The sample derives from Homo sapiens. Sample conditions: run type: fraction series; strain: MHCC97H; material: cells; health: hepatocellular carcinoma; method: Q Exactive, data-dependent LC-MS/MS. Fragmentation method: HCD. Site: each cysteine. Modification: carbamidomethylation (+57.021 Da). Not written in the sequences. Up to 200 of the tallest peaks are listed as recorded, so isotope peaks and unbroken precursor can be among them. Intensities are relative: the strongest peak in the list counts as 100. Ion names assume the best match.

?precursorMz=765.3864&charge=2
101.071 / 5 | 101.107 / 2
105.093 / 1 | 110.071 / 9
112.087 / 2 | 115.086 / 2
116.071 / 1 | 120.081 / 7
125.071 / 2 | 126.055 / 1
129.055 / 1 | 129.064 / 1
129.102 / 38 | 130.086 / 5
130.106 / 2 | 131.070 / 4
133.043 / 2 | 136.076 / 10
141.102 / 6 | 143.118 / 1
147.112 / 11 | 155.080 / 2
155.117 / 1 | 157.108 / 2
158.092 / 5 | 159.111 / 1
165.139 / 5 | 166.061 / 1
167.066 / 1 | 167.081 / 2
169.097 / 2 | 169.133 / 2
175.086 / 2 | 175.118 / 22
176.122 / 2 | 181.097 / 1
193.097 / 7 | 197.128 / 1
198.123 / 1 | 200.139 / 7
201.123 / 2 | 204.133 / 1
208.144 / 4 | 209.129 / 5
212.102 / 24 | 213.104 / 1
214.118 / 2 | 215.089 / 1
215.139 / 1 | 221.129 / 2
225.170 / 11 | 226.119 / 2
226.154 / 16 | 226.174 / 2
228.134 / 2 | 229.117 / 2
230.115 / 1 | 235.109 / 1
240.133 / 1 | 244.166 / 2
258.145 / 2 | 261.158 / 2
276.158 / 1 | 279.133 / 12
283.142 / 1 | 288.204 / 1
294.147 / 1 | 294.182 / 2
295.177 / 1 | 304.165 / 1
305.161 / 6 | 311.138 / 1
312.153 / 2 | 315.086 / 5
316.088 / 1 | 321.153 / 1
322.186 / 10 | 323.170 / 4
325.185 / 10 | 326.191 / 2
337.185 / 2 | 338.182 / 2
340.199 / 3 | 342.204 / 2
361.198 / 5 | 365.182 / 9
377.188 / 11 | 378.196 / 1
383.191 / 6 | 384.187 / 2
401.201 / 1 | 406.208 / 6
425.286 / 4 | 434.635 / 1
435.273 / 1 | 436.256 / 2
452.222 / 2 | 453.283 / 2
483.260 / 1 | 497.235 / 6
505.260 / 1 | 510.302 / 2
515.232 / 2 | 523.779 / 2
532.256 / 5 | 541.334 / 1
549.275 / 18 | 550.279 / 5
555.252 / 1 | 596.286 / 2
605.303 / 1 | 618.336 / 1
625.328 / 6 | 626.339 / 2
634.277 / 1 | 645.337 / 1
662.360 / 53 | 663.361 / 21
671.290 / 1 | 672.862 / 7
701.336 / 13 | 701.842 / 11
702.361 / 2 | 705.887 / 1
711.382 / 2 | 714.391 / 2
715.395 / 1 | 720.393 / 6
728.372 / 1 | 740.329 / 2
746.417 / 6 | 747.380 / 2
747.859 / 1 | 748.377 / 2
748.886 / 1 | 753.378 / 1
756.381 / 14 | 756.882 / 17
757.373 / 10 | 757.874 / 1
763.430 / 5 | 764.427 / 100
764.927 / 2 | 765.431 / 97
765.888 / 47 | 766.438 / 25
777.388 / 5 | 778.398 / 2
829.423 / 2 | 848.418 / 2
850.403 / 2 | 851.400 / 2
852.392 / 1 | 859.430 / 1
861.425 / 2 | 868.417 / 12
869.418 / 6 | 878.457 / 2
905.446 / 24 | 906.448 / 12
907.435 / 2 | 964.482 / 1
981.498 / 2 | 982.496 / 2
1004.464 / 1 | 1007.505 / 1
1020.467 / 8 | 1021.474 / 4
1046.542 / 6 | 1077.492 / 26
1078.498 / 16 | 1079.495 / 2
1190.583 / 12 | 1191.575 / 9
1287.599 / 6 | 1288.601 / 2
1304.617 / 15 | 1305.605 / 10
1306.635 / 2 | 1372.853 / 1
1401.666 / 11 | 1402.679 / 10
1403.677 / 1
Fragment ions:
y1 +R 175.12
y2 +Y 338.18
y3 +N 452.22
y4 +P 549.28
y5 +L 662.36
y6 +D 777.39
y7 +A 848.42
y8 +G 905.45
y9 +N(+0.98) 1020.47
y10 +G 1077.49
y11 +L 1190.58
y12 +N 1304.62
y13 +P 1401.67
y13++ 701.34
b2 +KP 226.15
b3 +N 340.20
b4 +L 453.28
b5 +G 510.30
b6 +N(+0.98) 625.33
b8 +GA 753.38
b9 +D 868.42
b10 +L 981.50
y1-H2O 157.11
y1-NH3 158.09
y2-NH3 321.15
y4-NH3 532.26
y5-NH3 645.34
y12-NH3 1287.60
b2-H2O 208.14
b2-NH3 209.13
b3-H2O 322.19
b3-NH3 323.17
b4-H2O 435.27
b4-NH3 436.26
b9-H2O 850.40
b10-NH3 964.48
a1 101.11
a4 425.29
prec-H2O++ 756.38
prec-NH3++ 756.88
GA-CO internal 101.07
GA internal 129.06
NL-CO internal 200.14
DL-CO internal 201.12
PN internal 212.10
NL internal 228.13
DL internal 229.12
PNL internal 325.19
PNLGN(+0.98) internal 497.24
immonium R-NH3 112.09
immonium Y 136.08
y1 iso1 176.12
PN internal iso1 213.10
PNL internal iso1 326.19
y4 iso1 550.28
y5 iso1 663.36
y13++ iso1 701.84
y6 iso1 778.40
b9 iso1 869.42
y8 iso1 906.45
b10 iso1 982.50
y9 iso1 1021.47
y10 iso1 1078.50
y10 iso2 1079.50
y12-NH3 iso1 1288.60
y13 iso1 1402.68
y13 iso2 1403.68
Ranked matches:
  KPNLGN(+0.98)GADLPNYR | very strong, 99%
Modified residues: deamidation on N6 | Chemical formula: C66H104N20O22 | Monoisotopic mass: 1528.7634 Da | Mass error: -3.4 ppm | Protein match: Nuclear migration protein nudC (NUDC, Q9Y266) | Protein positions: 160-173 | Taxon: Homo sapiens | Neutral mass: 1528.758 Da | Order not shown by the fragments: none